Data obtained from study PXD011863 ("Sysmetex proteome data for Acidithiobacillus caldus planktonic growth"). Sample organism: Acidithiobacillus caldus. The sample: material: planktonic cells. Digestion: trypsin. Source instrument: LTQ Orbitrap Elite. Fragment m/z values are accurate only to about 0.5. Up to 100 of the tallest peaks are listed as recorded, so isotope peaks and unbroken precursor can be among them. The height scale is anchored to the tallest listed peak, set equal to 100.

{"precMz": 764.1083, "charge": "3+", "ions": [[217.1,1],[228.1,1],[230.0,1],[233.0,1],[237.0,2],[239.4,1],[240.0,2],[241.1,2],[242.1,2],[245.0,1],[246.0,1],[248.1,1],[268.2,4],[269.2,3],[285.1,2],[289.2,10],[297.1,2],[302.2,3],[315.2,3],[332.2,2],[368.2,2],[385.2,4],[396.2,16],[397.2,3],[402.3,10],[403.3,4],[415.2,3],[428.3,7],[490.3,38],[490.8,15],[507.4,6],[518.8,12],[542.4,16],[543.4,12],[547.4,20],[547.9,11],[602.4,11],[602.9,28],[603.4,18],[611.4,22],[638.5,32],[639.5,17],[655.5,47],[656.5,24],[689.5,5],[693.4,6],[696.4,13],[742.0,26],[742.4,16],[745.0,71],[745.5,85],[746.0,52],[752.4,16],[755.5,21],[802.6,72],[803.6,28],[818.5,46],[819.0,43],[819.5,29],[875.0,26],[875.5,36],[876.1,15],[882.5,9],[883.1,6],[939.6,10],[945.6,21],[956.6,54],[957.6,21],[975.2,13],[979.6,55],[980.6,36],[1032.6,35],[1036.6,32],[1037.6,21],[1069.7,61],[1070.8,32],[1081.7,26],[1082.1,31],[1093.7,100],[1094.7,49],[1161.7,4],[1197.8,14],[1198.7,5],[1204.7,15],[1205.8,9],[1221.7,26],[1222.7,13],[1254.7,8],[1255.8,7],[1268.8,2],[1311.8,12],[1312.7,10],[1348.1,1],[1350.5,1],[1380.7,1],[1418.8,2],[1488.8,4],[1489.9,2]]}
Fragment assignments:
mz,ion
289.2,y3+ +AAK
402.3,y4+ +I
638.5,y6+ +HV
882.5,y8+ +LM
979.6,y9+ +P
490.3,y9++
1036.6,y10+ +G
518.8,y10++
1093.7,y11+ +G
547.4,y11++
1221.7,y12+ +Q
611.4,y12++
1488.8,y15+ +PGI
745.0,y15++
818.5,y16++ +F
875.0,y17++ +I
975.2,y19++ +SL
1082.1,y21++ +VN
542.4,b5+
655.5,b6+ +I
802.6,b7+ +F
956.6,b9+ +PG
1069.7,b10+ +I
1197.8,b11+ +Q
1254.7,b12+ +G
1311.8,b13+ +G
1204.7,y12-NH3+
939.6,b9-NH3+
752.4,y7-NH3+ or b15-H2O++
639.5,y6+ isotope
803.6,b7+ isotope
957.6,b9+ isotope
980.6,y9+ isotope
1037.6,y10+ isotope
1070.8,b10+ isotope
1094.7,y11+ isotope
1198.7,b11+ isotope
1205.8,y12-NH3+ isotope
1222.7,y12+ isotope
1255.8,b12+ isotope
1312.7,b13+ isotope
1489.9,y15+ isotope
Proposed peptides:
* KVNSLIFPGIQGGPLMHVIAAK (confidence 0.99)
Chemical formula: C106H176N28O26S
Share of listed intensity explained: 64%
Observed mass: 2289.303 Da
Order taken from the database: V2-N3, S4-L5, P8-G9, L15-M16, H17-V18, A20-K22